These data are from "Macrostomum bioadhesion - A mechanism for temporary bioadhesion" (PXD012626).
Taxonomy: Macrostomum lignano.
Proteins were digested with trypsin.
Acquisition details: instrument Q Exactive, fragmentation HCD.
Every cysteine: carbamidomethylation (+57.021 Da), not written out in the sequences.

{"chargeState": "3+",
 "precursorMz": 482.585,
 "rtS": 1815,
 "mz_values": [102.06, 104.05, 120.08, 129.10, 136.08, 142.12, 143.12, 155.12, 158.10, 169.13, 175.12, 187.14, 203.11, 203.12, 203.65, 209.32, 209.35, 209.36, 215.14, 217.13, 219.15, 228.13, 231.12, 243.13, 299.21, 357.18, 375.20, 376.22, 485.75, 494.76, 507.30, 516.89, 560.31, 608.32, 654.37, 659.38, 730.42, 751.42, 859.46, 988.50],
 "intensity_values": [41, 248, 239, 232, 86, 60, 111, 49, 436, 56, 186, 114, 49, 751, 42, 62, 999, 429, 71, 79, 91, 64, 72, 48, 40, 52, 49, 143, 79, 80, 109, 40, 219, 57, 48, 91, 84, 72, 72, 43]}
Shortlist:
1) MVGGIEEAVGKAER [0.99]
Modifications: none
Elemental formula: C60H104N18O21S
Calculated mass: 1444.7344 Da
Backbone bonds with an ion: 8 of 13
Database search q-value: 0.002
Measured neutral mass: 1444.733 Da
Termini: one end was not made by the enzyme
Order taken from the database: M1-V2, G3-I5, G10-K11, A12-E13
Ion assignments:
imm E 102.06
imm M 104.05
y1 175.12
a2 203.12
int. GGI 228.13
b2 231.12
int. GGIE 357.18
y3 375.20
y9-H2O++ 485.75
y9++ 494.76
y5 560.31
y12++ 608.32
y6 659.38
y7 730.42
y8 859.46
y9 988.50